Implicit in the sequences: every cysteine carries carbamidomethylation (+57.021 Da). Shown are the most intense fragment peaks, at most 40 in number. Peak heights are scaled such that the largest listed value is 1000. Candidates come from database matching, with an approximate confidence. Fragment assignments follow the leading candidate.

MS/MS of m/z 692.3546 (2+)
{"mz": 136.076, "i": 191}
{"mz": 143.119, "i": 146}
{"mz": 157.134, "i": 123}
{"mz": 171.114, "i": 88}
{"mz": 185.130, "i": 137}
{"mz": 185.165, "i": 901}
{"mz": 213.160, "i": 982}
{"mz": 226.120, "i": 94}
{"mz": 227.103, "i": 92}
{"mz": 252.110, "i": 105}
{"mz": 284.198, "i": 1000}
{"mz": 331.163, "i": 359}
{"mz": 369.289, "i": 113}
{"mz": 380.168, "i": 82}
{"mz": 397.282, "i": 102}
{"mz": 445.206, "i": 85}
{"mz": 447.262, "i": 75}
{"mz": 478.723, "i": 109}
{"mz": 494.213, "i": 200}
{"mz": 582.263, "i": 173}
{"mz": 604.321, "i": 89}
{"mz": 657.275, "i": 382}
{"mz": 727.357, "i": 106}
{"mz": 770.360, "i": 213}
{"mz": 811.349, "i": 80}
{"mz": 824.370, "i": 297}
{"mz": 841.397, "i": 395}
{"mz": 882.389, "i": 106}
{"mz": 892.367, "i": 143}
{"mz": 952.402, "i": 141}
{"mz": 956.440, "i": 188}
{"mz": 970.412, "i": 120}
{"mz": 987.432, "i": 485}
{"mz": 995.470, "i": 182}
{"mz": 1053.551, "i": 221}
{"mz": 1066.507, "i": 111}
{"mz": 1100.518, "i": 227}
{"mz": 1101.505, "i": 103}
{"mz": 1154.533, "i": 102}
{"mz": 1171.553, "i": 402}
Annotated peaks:
331.163 y(4)
445.206 y(5)
582.263 y(6)
824.370 y(8)
987.432 y(9)
1100.518 y(10)
1171.553 y(11)
213.160 b(2)
284.198 b(3)
397.282 b(4)
1053.551 b(9)
604.321 b(11)++
970.412 y(9)-NH3
1154.533 y(11)-NH3
185.165 a(2)
369.289 a(4)
157.134 LA-CO internal
185.130 LA internal
226.120 PGA internal
252.110 HN internal
380.168 NQH internal
494.213 NQHN internal
136.076 imm(Y)
ID: VLALYNQHNPGAS [confident, 99%]
Modifications: none
Calculated mass: 1382.6943 Da
Precursor error: +0.3 ppm
Backbone bonds with an ion: 8 of 12
Protein: Transforming growth factor beta-1 proprotein (TGFB1, P01137)
Location: 339-351
Neutral mass: 1382.695 Da
Order not fixed by the main ion series: V1-L2, N6-Q7, P10-G11, A12-S13

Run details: The sample was taken from Homo sapiens. Fragmentation was done with HCD.